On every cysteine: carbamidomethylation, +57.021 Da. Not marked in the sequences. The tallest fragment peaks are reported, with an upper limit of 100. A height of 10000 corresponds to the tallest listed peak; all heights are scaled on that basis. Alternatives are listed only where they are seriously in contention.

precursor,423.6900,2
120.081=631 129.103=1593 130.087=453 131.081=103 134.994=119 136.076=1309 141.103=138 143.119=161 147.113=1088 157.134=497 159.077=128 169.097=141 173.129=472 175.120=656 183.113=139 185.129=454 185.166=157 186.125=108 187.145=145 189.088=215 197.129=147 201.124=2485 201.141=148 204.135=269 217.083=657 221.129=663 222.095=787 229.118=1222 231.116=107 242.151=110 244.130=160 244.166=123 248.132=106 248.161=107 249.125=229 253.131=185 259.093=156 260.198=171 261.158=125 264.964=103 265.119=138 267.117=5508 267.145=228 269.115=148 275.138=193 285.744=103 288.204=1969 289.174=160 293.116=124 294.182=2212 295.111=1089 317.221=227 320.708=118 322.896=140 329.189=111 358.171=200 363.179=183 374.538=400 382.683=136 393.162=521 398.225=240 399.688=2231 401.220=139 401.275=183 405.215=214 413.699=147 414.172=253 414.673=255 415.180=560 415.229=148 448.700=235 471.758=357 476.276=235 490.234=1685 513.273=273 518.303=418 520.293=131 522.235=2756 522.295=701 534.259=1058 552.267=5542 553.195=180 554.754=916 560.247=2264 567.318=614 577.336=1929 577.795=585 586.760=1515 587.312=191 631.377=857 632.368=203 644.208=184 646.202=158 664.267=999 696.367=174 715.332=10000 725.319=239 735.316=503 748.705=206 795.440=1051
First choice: MYEEFK, probability 0.70 / another sequence or form, probability 0.30
Identified fragments: [(120.081, "F immonium"), (129.103, "y1-H2O"), (130.087, "y1-NH3"), (136.076, "Y immonium"), (147.113, "y1"), (259.093, "internal EE"), (265.119, "internal YE-CO"), (267.117, "a2"), (293.116, "internal YE"), (294.182, "y2"), (295.111, "b2"), (358.171, "y5 2+"), (405.215, "y3-H2O"), (415.180, "prec-NH3 2+"), (534.259, "y4-H2O"), (552.267, "y4"), (553.195, "b4"), (715.332, "y5")]

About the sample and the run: Sample source (organism): Homo sapiens. The proteins underwent trypsin digestion. The peptide ions were fragmented by HCD.